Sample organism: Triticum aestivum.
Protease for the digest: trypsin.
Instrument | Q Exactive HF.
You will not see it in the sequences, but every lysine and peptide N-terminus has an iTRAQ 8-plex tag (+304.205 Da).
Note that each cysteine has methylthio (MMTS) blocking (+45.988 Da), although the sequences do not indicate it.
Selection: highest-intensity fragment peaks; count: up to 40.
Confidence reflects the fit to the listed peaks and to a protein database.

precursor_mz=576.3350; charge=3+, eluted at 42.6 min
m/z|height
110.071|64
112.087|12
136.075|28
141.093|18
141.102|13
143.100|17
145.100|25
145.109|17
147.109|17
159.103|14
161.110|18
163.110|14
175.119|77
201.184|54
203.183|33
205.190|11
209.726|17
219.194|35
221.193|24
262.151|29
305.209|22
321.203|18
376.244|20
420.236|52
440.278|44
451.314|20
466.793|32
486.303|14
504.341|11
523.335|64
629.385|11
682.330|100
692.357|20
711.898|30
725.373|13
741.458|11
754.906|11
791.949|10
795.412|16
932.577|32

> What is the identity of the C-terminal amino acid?
The residue is arginine (R).

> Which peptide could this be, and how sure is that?
DFDLPLKN(+0.98)R - 95%

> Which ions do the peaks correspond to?
175.119 = y1 +R, 932.577 = y5, 466.793 = y5 2+, 523.335 = y6 2+ +L, 420.236 = b1 +D, 682.330 = b3 +FD, 795.412 = b4 +L, 112.087 = imm R-NH3, 305.209 = tag ion

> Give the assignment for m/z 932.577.
The peak at m/z 932.577 is assigned to y5, which represents the last 5 residues (PLKNR), charge 1+.

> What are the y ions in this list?
y1, y5 and y6.

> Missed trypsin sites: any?
The count is 1, after K7.